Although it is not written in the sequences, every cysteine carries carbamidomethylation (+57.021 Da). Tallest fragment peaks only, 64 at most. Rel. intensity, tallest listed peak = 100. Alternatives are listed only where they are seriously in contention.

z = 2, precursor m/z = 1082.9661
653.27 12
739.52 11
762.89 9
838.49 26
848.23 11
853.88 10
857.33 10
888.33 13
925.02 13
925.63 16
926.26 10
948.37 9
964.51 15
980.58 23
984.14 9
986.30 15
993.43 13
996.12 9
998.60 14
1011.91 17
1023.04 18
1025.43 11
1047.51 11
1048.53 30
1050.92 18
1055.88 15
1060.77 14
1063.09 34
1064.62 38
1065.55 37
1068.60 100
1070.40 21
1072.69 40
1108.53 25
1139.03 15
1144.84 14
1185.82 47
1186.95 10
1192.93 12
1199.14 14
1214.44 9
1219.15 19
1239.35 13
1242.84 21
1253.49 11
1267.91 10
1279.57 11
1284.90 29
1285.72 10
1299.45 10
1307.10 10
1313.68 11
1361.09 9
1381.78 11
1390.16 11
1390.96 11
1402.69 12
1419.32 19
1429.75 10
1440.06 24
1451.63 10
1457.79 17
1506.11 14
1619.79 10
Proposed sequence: DADEDDGYVISFVYDEGAGK (prob. 90%)
PTMs: none
Calculated mass: 2163.9120 Da
Precursor mass error: +2.6 ppm
Backbone bonds with an ion: 5 of 19
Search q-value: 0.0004
Source protein: carotenoid 9,10-dioxygenase (CCD1A-1, D8QUS2)
Residues: 487-506
Measured neutral mass: 2163.918 Da
What each peak is:
- 739.52: y7
- 838.49: y8
- 980.58: b9
- 1072.69: y10
- 1185.82: y11
- 1186.95: y11 M+1
- 1284.90: y12
- 1285.72: y12 M+1

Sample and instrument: The sample under study is from Selaginella moellendorffii. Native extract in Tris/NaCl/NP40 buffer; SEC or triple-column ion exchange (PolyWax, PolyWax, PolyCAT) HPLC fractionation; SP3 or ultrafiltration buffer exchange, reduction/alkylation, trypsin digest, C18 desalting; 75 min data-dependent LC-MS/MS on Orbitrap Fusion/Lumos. Recorded for this sample: run type: fraction series; material: green tissue; extract: native protein extract, size exclusion chromatography; fraction: SEC fraction 33. Proteins were cut into peptides with trypsin. Acquired on Orbitrap Fusion Lumos. The fragment scans are low resolution (about ±0.5 m/z).